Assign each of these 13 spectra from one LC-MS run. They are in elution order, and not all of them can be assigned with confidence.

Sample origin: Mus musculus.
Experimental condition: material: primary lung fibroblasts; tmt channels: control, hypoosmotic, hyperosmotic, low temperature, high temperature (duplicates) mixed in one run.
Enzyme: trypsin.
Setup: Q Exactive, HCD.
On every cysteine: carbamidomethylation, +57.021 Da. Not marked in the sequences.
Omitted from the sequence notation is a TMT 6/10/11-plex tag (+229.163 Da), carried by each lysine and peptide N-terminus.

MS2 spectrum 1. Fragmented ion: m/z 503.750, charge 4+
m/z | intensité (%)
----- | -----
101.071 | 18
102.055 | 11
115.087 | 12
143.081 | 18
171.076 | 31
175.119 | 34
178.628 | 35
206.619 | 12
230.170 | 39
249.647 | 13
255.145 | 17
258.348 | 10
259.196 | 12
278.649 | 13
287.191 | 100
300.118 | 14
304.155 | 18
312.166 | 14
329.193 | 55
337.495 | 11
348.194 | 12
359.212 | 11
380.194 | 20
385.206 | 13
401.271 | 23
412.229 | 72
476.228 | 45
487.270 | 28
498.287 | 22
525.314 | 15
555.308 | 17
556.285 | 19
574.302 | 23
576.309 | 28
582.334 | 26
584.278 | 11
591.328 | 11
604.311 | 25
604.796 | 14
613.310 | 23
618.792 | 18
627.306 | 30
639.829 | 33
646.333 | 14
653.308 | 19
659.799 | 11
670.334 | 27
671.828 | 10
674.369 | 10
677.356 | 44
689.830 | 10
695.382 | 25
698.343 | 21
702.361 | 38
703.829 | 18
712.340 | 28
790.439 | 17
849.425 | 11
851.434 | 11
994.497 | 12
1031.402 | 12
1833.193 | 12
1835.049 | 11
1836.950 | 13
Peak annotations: imm E = 102.055, y1 = 175.119, whole tag = 230.170, y2-NH3 = 255.145, a1 = 259.196, b1 = 287.191, int P[+15.9949]GE = 300.118, y3-NH3 = 312.166, y3 = 329.193, y7-CH4SO 2+ = 348.194, y7 2+ = 380.194, y4-CH4SO = 412.229, y4 = 476.228, b3 = 498.287, y5-CH4SO = 525.314, b4 = 555.308, y6-CH4SO = 582.334, b11-NH3 2+ = 618.792, b11 2+ = 627.306, y13-CH4SO 2+ = 639.829, y6 = 646.333, b5-NH3 = 653.308, b5 = 670.334, y13 2+ = 671.828, y7-CH4SO = 695.382, b13-NH3 2+ = 703.829, b13 2+ = 712.340, y10-CH4SO = 994.497
Peptide call: GPNGDAGRP[+15.9949]GEP[+15.9949]GLM[+15.9949]GPR (more likely than not, 65%); alternatively anything else (less likely, 35%)
Neutral mass: 2010.971 Da

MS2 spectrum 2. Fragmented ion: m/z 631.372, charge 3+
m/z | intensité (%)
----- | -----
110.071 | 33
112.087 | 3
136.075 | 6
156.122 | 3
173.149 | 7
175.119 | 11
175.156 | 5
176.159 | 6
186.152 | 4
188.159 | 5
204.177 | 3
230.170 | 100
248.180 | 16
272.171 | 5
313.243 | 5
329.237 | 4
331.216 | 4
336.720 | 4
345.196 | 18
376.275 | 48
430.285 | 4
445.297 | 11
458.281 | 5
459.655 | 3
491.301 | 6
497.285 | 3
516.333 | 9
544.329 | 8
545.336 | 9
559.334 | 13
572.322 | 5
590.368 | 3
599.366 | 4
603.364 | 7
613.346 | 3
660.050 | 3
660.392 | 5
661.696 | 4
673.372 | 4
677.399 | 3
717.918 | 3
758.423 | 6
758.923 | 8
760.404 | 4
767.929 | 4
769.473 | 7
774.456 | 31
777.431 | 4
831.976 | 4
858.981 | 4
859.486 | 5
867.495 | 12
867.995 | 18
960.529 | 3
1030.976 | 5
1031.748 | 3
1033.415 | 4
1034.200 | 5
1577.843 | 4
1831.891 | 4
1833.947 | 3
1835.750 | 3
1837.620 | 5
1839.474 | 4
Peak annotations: whole tag = 230.170, b1 = 345.196, y1 = 376.275, a2 = 430.285, b2 = 458.281, y2 = 491.301, a3 = 544.329, a3 isotope = 545.336, b6 2+ = 559.334, b3 = 572.322, y3 = 590.368, y8 2+ = 660.392, b4 = 673.372, y4 = 677.399, b10 2+ = 758.423, b10 2+ isotope = 758.923, b5 = 760.404, y5 = 774.456
Peptide call: DLNTSKPSVDK selected as M+1 (almost certain, 99%)
Theoretical neutral mass: 1890.1031 Da | Neutral mass: 1891.094 Da (M+1 peak)

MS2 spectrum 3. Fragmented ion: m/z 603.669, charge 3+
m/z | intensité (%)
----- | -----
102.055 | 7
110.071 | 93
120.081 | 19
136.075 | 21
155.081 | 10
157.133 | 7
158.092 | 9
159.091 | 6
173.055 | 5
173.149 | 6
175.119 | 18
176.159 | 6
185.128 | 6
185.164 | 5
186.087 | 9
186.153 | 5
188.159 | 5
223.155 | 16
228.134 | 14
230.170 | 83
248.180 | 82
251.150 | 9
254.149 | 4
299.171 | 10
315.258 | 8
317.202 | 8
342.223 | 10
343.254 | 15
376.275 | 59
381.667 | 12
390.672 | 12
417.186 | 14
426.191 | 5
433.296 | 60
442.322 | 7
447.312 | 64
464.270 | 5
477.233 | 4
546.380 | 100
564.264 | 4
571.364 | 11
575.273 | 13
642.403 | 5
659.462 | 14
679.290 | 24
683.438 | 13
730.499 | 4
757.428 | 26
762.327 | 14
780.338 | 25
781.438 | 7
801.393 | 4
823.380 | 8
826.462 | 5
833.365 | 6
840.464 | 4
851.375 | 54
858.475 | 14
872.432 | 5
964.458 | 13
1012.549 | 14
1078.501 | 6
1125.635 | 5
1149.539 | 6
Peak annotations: whole tag = 230.170, int ALN = 299.171, b1 = 317.202, y1 = 376.275, y2 = 447.312, b2 = 477.233, y3 = 546.380, b3 = 564.264, y4 = 659.462, b4 = 679.290, y5 = 730.499, b5-H2O = 762.327, b5 = 780.338, a6 = 823.380, b6-H2O = 833.365, b6 = 851.375, b7 = 964.458, b8 = 1078.501, b9 = 1149.539
Peptide call: SCSDTALNAIVAK selected as M+1 (almost certain, 99%)
Theoretical neutral mass: 1806.9915 Da | Neutral mass: 1807.985 Da (M+1 peak)

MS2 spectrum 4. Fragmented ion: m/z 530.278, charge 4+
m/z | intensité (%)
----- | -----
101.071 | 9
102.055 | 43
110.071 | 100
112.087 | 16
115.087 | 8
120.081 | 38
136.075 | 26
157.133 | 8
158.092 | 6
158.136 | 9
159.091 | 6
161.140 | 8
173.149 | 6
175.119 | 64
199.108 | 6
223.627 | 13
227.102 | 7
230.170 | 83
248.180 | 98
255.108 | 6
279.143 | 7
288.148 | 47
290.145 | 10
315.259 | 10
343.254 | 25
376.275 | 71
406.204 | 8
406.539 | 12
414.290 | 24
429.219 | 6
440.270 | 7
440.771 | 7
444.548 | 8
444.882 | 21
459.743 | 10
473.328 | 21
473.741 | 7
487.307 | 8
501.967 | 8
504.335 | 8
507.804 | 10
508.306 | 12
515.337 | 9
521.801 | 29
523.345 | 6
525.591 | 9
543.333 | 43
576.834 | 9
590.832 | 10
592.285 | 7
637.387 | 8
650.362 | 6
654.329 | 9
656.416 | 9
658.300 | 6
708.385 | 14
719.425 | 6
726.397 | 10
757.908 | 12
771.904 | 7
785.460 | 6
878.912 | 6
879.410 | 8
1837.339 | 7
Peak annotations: imm E = 102.055, imm R-NH3 = 112.087, y1-NH3 = 158.092, y1 = 175.119, y3 2+ = 223.627, whole tag = 230.170, y4-H2O 2+ = 279.143, y4 2+ = 288.148, y2 = 290.145, a1 = 315.259, b1 = 343.254, y9 3+ = 406.204, y9 3+ isotope = 406.539, b2 = 414.290, y3-NH3 = 429.219, y10 3+ = 444.548, y10 3+ isotope = 444.882, a3 = 515.337, b3 = 543.333, b4 = 656.416, b5 = 785.460, y14-NH3 2+ = 878.912, y14-NH3 2+ isotope = 879.410
Peptide call: IAELEDRLENEERDR selected as M+2 (almost certain, 99%)
Theoretical neutral mass: 2115.0759 Da | Neutral mass: 2117.083 Da (M+2 peak)

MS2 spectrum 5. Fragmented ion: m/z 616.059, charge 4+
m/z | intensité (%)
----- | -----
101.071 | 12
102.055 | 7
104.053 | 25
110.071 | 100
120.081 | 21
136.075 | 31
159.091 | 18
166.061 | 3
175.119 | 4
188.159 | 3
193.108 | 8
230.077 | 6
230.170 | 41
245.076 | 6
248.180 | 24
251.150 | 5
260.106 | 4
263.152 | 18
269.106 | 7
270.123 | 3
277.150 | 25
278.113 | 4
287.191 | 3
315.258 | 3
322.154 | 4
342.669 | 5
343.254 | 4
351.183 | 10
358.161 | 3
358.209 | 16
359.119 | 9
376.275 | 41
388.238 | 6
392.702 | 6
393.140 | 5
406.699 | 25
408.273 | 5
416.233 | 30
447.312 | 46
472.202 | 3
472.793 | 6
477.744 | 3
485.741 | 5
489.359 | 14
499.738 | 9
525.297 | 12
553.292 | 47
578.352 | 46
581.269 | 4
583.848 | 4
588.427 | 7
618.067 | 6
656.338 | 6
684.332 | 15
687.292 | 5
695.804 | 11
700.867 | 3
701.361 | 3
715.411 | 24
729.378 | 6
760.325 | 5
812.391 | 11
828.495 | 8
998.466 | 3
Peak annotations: imm Q = 101.071, imm E = 102.055, imm M = 104.053, imm H = 110.071, imm Y = 136.075, imm W = 159.091, int ND = 230.077, whole tag = 230.170, int DE = 245.076, int LH = 251.150, int MQ = 260.106, int HM = 269.106, b3 2+ = 277.150, int YN = 278.113, b1 = 287.191, b4 2+ = 342.669, int DEL = 358.161, y4 2+ = 358.209, int NDE = 359.119, y1 = 376.275, a2 = 388.238, int YND = 393.140, b5 2+ = 406.699, b2 = 416.233, y2 = 447.312, int NDEL = 472.202, b6 2+ = 499.738, a3 = 525.297, b3 = 553.292, y3 = 578.352, b7 2+ = 581.269, a4 = 656.338, b4 = 684.332, b9-NH3 2+ = 687.292, b9 2+ = 695.804, y4 = 715.411, b10 2+ = 760.325, b5 = 812.391, y5 = 828.495, b6 = 998.466
Peptide call: GEHMQWYNDELLHMAK selected as M+1 (almost certain, 99%)
Theoretical neutral mass: 2459.2132 Da | Neutral mass: 2460.207 Da (M+1 peak)

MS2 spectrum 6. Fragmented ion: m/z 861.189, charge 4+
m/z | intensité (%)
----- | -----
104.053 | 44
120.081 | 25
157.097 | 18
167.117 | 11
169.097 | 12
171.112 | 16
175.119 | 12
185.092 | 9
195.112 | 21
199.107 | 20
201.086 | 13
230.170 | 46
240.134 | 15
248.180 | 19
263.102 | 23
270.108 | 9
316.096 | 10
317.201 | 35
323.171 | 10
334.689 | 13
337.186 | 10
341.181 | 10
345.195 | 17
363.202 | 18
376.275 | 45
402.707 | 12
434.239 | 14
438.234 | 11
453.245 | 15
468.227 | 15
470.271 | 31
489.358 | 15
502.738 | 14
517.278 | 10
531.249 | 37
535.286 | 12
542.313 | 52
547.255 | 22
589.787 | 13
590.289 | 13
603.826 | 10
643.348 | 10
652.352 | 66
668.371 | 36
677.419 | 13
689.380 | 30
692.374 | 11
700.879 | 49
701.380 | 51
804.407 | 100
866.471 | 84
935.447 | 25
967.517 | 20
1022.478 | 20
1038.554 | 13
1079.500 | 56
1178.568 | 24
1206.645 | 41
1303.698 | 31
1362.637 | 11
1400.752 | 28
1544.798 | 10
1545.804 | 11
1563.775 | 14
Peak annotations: imm M = 104.053, imm F = 120.081, int GV = 157.097, int PP-CO = 167.117, int PA = 169.097, int TP-CO = 171.112, y1 = 175.119, int PP = 195.112, int TP = 199.107, int AE = 201.086, whole tag = 230.170, int PAA = 240.134, int FD = 263.102, b1 = 317.201, y6 2+ = 334.689, int PPAA = 337.186, int PAAT = 341.181, int PPAAT = 438.234, y4-NH3 = 453.245, y4 = 470.271, int PPAATP = 535.286, b4 = 542.313, y12 2+ = 603.826, y13-H2O 2+ = 643.348, y13 2+ = 652.352, y6 = 668.371, b5 = 689.380, b6 = 804.407, y8 = 866.471, b7 = 935.447, y9 = 967.517, b8 = 1022.478, y10 = 1038.554, b9 = 1079.500, b10 = 1178.568, y12 = 1206.645, y13 = 1303.698, b15 = 1563.775
Peptide call: SPGAFDMSGVGGSLAESVGSP[+15.9949]PPAATPTPTPPTR selected as M+3 (highly likely, 90%)
Theoretical neutral mass: 3437.6976 Da | Neutral mass: 3440.727 Da (M+3 peak)

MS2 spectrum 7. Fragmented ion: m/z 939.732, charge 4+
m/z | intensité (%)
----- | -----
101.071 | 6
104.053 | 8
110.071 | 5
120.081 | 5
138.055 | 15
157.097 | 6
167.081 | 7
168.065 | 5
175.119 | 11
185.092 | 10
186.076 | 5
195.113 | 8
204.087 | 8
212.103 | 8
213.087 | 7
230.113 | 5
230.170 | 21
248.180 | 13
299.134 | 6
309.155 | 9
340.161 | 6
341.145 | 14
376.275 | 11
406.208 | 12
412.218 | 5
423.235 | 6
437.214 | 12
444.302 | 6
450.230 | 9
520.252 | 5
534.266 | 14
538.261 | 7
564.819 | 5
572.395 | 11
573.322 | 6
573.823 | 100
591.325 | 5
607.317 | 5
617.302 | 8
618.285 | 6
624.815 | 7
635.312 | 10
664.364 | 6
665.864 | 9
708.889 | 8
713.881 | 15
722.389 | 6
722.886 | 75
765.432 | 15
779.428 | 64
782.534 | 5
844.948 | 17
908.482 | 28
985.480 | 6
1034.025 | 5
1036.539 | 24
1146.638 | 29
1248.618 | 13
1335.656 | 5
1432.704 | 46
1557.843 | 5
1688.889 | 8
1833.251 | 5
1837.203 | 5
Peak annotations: imm Q = 101.071, imm M = 104.053, imm F = 120.081, int PS-CO = 157.097, int PS-H2O = 167.081, y1 = 175.119, int PS = 185.092, int PP = 195.113, int PN = 212.103, int DP = 213.087, int QT = 230.113, whole tag = 230.170, int PSN = 299.134, int PPN = 309.155, int PNQ = 340.161, int PDQ = 341.145, int PPPN = 406.208, int PSNL = 412.218, int PPNQ = 437.214, y4 = 450.230, int PPPNQ = 534.266, int PPNQT = 538.261, b6-H2O 2+ = 564.819, b6 2+ = 573.823, y11 2+ = 624.815, int PPPNQT = 635.312, y6 = 664.364, b8 2+ = 665.864, b9-H2O 2+ = 713.881, b9 2+ = 722.886, b10 2+ = 779.428, b11 2+ = 844.948, y8 = 908.482, y18 2+ = 985.480, y9 = 1036.539, b6 = 1146.638, y11 = 1248.618, y12 = 1335.656, y13 = 1432.704, b10 = 1557.843, b11 = 1688.889
Peptide call: DKESLDPSNLMPPPNQTPSPDQPFTLSTSR selected as M+1 (highly likely, 90%)
Theoretical neutral mass: 3753.8925 Da | Neutral mass: 3754.899 Da (M+1 peak)

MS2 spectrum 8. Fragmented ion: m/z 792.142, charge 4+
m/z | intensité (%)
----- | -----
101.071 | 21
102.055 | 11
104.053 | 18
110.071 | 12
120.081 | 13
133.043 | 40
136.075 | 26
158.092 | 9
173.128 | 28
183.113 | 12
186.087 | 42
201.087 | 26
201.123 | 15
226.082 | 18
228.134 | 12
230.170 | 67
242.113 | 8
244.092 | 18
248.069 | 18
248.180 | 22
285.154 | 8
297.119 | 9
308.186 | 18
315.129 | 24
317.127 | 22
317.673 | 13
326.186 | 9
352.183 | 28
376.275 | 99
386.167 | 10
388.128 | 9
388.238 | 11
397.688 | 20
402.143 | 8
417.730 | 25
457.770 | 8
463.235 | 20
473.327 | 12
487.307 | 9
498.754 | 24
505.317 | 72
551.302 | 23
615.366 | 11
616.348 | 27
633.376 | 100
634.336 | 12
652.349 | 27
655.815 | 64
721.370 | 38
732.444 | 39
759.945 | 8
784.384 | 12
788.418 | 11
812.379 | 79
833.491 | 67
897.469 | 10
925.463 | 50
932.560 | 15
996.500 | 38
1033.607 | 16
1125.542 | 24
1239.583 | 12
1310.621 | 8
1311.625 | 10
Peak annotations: imm Q = 101.071, imm E = 102.055, imm M = 104.053, imm C(cam) = 133.043, imm Y = 136.075, int NA-CO = 158.092, int TV-CO = 173.128, int TV-H2O = 183.113, int NA = 186.087, int AE = 201.087, int TV = 201.123, int EN-H2O = 226.082, int QV = 228.134, whole tag = 230.170, int EN = 244.092, int SC = 248.069, int GQV = 285.154, int AEN-H2O = 297.119, y3-H2O 2+ = 308.186, int AEN = 315.129, int NAM = 317.127, y1 = 376.275, int AENA = 386.167, b2 = 388.238, y2-H2O = 487.307, y2 = 505.317, b3 = 551.302, y3-H2O = 615.366, y3-NH3 = 616.348, y3 = 633.376, b4-H2O = 634.336, b4 = 652.349, y4 = 732.444, a5 = 784.384, b5 = 812.379, y5 = 833.491, a6 = 897.469, b6 = 925.463, y6 = 932.560, b7 = 996.500, y7 = 1033.607, b8 = 1125.542, b9 = 1239.583, b10 = 1310.621, b10 isotope = 1311.625
Peptide call: GTYTCLAENAMGQVSCSATVTVQEK selected as M+2 (almost certain, 98%)
Theoretical neutral mass: 3162.5401 Da | Neutral mass: 3164.539 Da (M+2 peak)

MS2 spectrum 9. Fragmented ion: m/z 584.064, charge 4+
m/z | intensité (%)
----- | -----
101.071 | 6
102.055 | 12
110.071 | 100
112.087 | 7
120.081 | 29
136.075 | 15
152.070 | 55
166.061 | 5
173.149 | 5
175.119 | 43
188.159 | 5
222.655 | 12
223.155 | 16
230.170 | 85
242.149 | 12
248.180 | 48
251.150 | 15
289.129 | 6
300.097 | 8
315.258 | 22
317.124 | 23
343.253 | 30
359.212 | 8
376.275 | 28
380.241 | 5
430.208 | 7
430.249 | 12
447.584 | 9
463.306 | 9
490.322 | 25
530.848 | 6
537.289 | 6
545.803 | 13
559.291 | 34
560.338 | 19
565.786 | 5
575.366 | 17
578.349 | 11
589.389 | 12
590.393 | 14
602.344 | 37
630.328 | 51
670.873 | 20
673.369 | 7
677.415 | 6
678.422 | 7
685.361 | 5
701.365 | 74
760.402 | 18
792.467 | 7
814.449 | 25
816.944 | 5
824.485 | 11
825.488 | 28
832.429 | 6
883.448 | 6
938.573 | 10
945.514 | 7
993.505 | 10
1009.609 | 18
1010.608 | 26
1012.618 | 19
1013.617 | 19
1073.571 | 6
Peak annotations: no ion series assigned
Peptide call: no reliable match
Neutral mass: 2332.227 Da

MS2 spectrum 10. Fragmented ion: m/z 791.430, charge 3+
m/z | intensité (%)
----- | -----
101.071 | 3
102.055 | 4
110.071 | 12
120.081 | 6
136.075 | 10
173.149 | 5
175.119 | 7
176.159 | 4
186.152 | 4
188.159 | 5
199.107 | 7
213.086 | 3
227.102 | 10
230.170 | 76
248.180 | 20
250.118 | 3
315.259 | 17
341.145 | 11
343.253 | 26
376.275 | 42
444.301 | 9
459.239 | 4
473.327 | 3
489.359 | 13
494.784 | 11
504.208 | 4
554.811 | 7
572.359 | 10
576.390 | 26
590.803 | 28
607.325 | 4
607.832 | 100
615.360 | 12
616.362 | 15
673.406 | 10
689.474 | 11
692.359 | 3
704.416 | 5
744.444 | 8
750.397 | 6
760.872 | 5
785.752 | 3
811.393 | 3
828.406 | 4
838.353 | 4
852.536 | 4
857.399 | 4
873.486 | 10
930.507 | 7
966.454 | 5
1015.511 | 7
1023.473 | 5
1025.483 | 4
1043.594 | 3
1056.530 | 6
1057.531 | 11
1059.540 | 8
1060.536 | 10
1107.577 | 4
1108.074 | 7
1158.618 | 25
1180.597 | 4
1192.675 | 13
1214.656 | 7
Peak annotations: imm Q = 101.071, imm E = 102.055, imm Y = 136.075, int DP = 213.086, whole tag = 230.170, a1 = 315.259, b1 = 343.253, y1 = 376.275, b2 = 444.301, y2 = 489.359, b3 = 572.359, y3 = 576.390, y8 2+ = 607.832, b4 = 673.406, y4 = 689.474, b5 = 744.444, y11 2+ = 750.397, precursor-NH3 3+ = 785.752, y5 = 852.536, b6 = 873.486, b7 = 930.507, y16 2+ = 1015.511, b8 = 1043.594, b9 = 1158.618, y8 = 1214.656
Peptide call: ITQTAEGLDPENYLSIK, carrying a sodium ion in place of a proton (+21.982 Da) at an undetermined site (highly likely, 90%)
Neutral mass: 2371.268 Da

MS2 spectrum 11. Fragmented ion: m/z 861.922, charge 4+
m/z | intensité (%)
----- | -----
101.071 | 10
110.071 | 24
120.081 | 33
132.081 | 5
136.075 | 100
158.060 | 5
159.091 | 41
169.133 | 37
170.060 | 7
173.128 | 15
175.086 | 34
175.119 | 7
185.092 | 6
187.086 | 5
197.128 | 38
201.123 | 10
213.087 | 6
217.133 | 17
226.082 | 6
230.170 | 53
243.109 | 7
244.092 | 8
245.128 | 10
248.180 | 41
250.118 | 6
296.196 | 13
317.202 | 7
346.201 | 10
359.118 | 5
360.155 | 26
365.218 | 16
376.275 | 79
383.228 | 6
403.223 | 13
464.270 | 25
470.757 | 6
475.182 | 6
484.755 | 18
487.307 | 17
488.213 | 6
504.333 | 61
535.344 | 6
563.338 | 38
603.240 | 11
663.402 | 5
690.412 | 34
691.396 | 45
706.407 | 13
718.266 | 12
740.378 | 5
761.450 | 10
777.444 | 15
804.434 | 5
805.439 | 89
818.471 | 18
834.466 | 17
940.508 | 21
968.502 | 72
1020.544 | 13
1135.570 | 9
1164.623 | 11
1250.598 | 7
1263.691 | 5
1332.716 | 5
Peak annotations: imm Q = 101.071, imm F = 120.081, imm Y = 136.075, imm W = 159.091, int PV-CO = 169.133, int SI-CO = 173.128, int DP-CO = 185.092, int PV = 197.128, int SI = 201.123, int DP = 213.087, int PF-CO = 217.133, whole tag = 230.170, int QN = 243.109, int DQ = 244.092, int PF = 245.128, int PVV = 296.196, b1 = 317.202, int DQD = 359.118, int DPF = 360.155, y1 = 376.275, int PVVS = 383.228, b2 = 464.270, int DPFD = 475.182, y2-NH3 = 487.307, int PFDQ = 488.213, y2 = 504.333, a3 = 535.344, b3 = 563.338, int PFDQD = 603.240, a4 = 663.402, b4 = 691.396, y3 = 706.407, int PFDQDD = 718.266, y4 = 777.444, b5 = 805.439, y5 = 834.466, a6 = 940.508, b6 = 968.502, y6 = 1020.544, y7 = 1135.570, b8 = 1164.623, y8 = 1250.598, b9 = 1263.691, b10-H2O = 1332.716
Peptide call: SFVQNYPVVSIEDPFDQDDWGAW[+15.9949]QK (about even, 50%); alternatively SFVQNYPVVSIEDPFDQDDW[+15.9949]GAWQK (less likely, 20%); alternatively anything else (less likely, 30%)
Neutral mass: 3443.659 Da

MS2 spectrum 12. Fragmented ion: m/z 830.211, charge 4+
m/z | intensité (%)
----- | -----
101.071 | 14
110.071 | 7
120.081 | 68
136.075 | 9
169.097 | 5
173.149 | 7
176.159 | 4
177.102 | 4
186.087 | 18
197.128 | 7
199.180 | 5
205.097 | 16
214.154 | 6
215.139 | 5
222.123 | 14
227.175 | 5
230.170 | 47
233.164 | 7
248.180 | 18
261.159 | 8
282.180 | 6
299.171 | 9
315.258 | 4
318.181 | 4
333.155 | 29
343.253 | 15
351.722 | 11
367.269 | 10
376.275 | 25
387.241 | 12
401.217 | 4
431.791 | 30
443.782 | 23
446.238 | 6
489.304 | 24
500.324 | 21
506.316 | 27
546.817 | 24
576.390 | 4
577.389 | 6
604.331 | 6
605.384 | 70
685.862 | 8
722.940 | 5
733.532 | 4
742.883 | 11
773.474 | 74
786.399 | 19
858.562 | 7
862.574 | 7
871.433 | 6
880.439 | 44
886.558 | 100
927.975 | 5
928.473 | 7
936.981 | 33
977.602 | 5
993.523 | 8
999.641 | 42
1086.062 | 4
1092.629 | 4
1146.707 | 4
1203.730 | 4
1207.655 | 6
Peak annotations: imm Q = 101.071, imm F = 120.081, imm Y = 136.075, int PA = 169.097, int FG-CO = 177.102, int GQ = 186.087, int VP = 197.128, int LI-CO = 199.180, int FG = 205.097, int LT = 215.139, int LI = 227.175, whole tag = 230.170, int IF-CO = 233.164, int IF = 261.159, int PAL = 282.180, int GQL = 299.171, a1 = 315.258, int IFG = 318.181, int FGQ = 333.155, b1 = 343.253, y2 2+ = 367.269, y1 = 376.275, y3 2+ = 431.791, int IFGQ = 446.238, y4 2+ = 489.304, b2 = 506.316, y5 2+ = 546.817, a3 = 577.389, y6 2+ = 604.331, b3 = 605.384, y7 2+ = 685.862, y2 = 733.532, y8 2+ = 742.883, b5 = 773.474, y9 2+ = 786.399, a6 = 858.562, y3 = 862.574, y11-H2O 2+ = 871.433, y11 2+ = 880.439, b6 = 886.558, y12-H2O 2+ = 927.975, y12-NH3 2+ = 928.473, y12 2+ = 936.981, y4 = 977.602, y13 2+ = 993.523, b7 = 999.641, y15 2+ = 1086.062, y5 = 1092.629, b8 = 1146.707, b9 = 1203.730, y6 = 1207.655
Peptide call: IYVPALIFGQLLTSSNYDDDEKK selected as M+1 (almost certain, 99%)
Theoretical neutral mass: 3315.8211 Da | Neutral mass: 3316.815 Da (M+1 peak)

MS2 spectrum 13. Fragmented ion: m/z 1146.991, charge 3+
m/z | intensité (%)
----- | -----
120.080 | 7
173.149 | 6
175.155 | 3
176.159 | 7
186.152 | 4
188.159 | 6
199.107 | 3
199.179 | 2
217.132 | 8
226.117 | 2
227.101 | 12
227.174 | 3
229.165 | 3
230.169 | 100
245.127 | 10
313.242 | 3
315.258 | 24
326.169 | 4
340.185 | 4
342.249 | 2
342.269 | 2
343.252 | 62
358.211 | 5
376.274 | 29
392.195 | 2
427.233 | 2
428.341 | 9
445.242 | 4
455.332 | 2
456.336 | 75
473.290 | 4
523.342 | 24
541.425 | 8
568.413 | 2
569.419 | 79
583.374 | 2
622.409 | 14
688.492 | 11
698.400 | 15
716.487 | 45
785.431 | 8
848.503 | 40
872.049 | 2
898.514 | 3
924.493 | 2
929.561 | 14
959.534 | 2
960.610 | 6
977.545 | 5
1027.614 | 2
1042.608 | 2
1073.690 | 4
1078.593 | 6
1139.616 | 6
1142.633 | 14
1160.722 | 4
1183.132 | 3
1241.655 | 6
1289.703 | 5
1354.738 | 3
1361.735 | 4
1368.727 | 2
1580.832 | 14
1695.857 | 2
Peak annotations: imm F = 120.080, int PE-CO = 199.107, int LL-CO = 199.179, int FP-CO = 217.132, int PQ = 226.117, int PE = 227.101, int LL = 227.174, whole tag = 230.169, int FP = 245.127, a1 = 315.258, int PEV = 326.169, int PEI = 340.185, b1 = 343.252, int LFP = 358.211, y1 = 376.274, int FPF = 392.195, a2 = 428.341, int PFLS = 445.242, b2 = 456.336, int KD = 473.290, y2 = 523.342, a3 = 541.425, b3 = 569.419, int PQK = 583.374, y3 = 622.409, a4 = 688.492, int PQKD = 698.400, b4 = 716.487, y5 = 848.503, b11 2+ = 872.049, int PQKDPE = 924.493, b12 2+ = 929.561, y6-H2O = 959.534, b6 = 960.610, y6 = 977.545, b14 2+ = 1042.608, b7 = 1073.690, y7 = 1078.593, y15 2+ = 1139.616, b8 = 1160.722, y16 2+ = 1183.132, y8 = 1241.655, y9 = 1354.738, y19 2+ = 1361.735, y11 = 1580.832, y12 = 1695.857
Peptide call: LLLFPFLSPQKDPEIYTEPEVFK selected as M+1 (almost certain, 99%)
Theoretical neutral mass: 3436.9507 Da | Neutral mass: 3437.951 Da (M+1 peak)